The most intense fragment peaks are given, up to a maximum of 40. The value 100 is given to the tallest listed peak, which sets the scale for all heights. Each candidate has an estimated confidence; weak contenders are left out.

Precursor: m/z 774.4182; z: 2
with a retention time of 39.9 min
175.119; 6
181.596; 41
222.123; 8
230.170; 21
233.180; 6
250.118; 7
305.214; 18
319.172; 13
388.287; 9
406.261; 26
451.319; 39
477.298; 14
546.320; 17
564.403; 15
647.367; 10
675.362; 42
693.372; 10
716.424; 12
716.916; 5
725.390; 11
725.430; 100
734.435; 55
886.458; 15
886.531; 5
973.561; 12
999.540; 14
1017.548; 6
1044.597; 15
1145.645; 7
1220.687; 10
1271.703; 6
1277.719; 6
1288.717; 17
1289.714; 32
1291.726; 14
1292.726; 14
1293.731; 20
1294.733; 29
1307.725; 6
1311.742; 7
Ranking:
1) (tmtpro)-TAS(ph)EPNLK(tmtpro)	0.99
Precursor mass error: -2.2 ppm
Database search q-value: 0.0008
Neutral mass: 1546.822 Da
Order not fixed by the main ion series: S3-N6
Marked peaks:
ion	m/z
y1	451.319
y2	564.403
b1	406.261
b2	477.298
y5-H2O	886.531
y6-H3PO4	973.561
y7-H3PO4	1044.597
b3-H3PO4	546.320
b4-H3PO4	675.362
b6-H3PO4	886.458
b7-H3PO4	999.540
precursor-H3PO4²⁺	725.430
tag ion	305.214

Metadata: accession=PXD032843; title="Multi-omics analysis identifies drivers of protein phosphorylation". The sample material stems from Mus musculus. Conditions of this sample: strain: Collaborative Cross strains (mixed in multiplex); material: heart; treatment: fasted 6 hours; extract: Fe-NTA phosphopeptide enrichment; multiplexed samples: male and female mice of 58 Collaborative Cross strains plus pooled reference. The protease used was trypsin. Fragmentation method: HCD.